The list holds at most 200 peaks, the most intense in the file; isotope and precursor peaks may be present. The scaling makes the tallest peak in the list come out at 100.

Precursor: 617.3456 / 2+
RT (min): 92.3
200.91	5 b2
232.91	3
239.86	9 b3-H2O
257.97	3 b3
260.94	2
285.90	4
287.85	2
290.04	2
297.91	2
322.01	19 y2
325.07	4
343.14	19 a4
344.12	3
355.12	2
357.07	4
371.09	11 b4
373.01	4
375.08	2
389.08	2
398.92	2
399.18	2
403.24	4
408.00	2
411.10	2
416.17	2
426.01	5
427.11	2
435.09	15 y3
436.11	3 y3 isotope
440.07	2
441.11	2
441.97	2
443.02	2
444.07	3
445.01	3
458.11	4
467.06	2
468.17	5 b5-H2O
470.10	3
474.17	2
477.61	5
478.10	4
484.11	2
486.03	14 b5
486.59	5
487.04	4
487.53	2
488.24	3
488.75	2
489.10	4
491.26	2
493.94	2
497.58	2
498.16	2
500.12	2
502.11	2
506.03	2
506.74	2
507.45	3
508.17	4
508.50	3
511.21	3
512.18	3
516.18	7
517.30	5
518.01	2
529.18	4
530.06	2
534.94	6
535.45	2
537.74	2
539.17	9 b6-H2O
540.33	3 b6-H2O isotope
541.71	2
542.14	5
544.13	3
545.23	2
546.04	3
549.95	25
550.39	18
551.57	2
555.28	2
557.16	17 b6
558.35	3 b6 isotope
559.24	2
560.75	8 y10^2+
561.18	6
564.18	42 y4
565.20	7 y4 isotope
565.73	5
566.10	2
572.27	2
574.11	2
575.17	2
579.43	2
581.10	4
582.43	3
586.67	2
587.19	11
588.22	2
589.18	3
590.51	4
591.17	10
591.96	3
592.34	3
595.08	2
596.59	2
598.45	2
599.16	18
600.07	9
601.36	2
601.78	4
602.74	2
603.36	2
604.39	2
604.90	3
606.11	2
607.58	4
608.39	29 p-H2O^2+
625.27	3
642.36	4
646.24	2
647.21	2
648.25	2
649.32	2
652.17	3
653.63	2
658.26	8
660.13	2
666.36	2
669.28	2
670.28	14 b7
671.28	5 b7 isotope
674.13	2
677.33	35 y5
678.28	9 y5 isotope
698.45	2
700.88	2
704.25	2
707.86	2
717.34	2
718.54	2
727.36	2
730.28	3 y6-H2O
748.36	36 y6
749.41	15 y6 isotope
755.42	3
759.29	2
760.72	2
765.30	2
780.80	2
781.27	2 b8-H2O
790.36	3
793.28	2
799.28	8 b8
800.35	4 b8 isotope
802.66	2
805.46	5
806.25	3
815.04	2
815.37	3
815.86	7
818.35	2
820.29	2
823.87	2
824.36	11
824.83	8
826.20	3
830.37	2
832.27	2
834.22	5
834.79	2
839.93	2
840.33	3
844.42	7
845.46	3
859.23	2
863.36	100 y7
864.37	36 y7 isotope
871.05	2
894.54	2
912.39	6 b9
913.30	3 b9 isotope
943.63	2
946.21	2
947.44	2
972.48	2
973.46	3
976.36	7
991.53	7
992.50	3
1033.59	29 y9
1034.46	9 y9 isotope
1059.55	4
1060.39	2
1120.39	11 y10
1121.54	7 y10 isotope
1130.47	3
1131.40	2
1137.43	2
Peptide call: LSGIDAIELFR 99%
Molecular formula: C56H92N14O17
Mass error: +0.1 ppm
Explained intensity: 51%
Bonds covered: 9 of 10
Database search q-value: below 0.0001
Neutral mass: 1232.677 Da
Residues whose order the peaks leave open: F10-R11

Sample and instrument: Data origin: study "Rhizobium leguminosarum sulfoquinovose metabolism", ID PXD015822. The sample analysed here came from Rhizobium cf. leguminosarum. Digested with trypsin. Instrument: LTQ Orbitrap Elite, CID. Fragments were measured at unit resolution, so match them within 0.5 m/z.